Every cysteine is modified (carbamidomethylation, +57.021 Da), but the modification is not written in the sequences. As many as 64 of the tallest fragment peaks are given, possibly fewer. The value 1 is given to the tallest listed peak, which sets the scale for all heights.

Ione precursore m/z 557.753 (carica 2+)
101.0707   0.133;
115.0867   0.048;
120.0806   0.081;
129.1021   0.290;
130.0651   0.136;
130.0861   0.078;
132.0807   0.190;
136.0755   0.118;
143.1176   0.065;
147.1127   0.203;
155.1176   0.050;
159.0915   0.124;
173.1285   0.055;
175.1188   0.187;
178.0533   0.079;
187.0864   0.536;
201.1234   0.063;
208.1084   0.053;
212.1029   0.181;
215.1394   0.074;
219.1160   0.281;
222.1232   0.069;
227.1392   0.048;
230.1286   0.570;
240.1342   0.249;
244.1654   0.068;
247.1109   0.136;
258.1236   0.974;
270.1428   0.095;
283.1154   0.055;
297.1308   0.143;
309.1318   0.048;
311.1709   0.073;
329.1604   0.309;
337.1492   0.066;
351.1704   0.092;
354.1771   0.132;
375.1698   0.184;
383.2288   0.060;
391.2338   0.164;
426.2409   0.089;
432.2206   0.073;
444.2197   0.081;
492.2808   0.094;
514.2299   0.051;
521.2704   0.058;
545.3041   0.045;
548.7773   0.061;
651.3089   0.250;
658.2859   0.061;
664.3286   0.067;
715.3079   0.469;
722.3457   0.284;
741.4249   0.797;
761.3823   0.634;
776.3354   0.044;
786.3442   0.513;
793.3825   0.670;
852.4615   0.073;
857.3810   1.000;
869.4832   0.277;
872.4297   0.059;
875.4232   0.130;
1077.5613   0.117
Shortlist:
1) AWAAGGSYGM(ox)K (confident, 99%)
Modifications: oxidation on M10
Calculated monoisotopic mass: 1113.4913 Da
Explained intensity: 48%
Backbone bonds with an ion: 7 of 10
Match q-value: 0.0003
Peaks accounted for: 857.3810 is y9 | 258.1236 is b2 | 793.3825 is y9-CH4SO | 230.1286 is a2 | 786.3442 is y8 | 715.3079 is y7 | 329.1604 is b3 | 129.1021 is y1-H2O | 722.3457 is y8-CH4SO | 651.3089 is y7-CH4SO | 147.1127 is y1 | 159.0915 is W immonium | 136.0755 is Y immonium | 351.1704 is y3 | 130.0861 is y1-NH3 | 658.2859 is y6 | 514.2299 is y4

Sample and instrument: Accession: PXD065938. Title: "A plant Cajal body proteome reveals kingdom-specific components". The sample derives from Nicotiana benthamiana. Sample conditions: material: leaf nuclear fractions and isolated Cajal bodies; extract: fluorescence-activated sorted nuclei and particles, crosslink reversed; method: label-free, Orbitrap Exploris 480, top20 HCD; pooled peak list. Digestion was done with trypsin. Where isotope peaks gave a fragment's charge, it was converted to its singly charged m/z.